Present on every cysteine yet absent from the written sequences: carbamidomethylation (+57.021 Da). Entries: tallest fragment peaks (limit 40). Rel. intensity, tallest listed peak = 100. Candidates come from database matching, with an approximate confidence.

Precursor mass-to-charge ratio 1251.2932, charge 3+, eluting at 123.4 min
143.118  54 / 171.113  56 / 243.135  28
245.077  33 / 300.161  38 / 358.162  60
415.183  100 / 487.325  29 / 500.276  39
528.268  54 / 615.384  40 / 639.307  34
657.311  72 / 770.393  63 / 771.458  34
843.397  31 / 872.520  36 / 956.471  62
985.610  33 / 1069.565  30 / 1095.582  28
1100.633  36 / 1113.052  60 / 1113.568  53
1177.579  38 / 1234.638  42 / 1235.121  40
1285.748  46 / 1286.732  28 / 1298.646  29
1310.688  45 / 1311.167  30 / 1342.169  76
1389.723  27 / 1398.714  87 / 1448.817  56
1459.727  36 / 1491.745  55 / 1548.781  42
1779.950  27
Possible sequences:
1. GLEDIELWLSEIEGQLM[+15.9949]SEDYGKDLTGVQNLIK 0.99
Modified residues: oxidation on M17; Theoretical neutral mass: 3750.8550 Da; Explained intensity: 72%; Bond coverage: 17 of 32; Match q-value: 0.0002; Neutral mass: 3750.858 Da; Order not fixed by the main ion series: G1-L2, E3-D4, E11-I12, G14-D20, G22-K23, T26-V28, N30-K33
Marked peaks:
  487.325 y4
  615.384 y5
  872.520 y8
  985.610 y9
  1100.633 y10
  1285.748 y12
  1448.817 y13
  1113.052 y20 2+
  1177.579 y21 2+
  1298.646 y23 2+
  1342.169 y24 2+
  1491.745 y26 2+
  171.113 b2
  415.183 b4
  528.268 b5
  657.311 b6
  770.393 b7
  956.471 b8
  1069.565 b9
  1398.714 b12
  639.307 b6-H2O
  143.118 a2
  500.276 a5
  243.135 internal LE
  245.077 internal ED
  358.162 internal LED

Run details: Digestion of the proteins employed trypsin. Acquisition instrument: Q Exactive HF.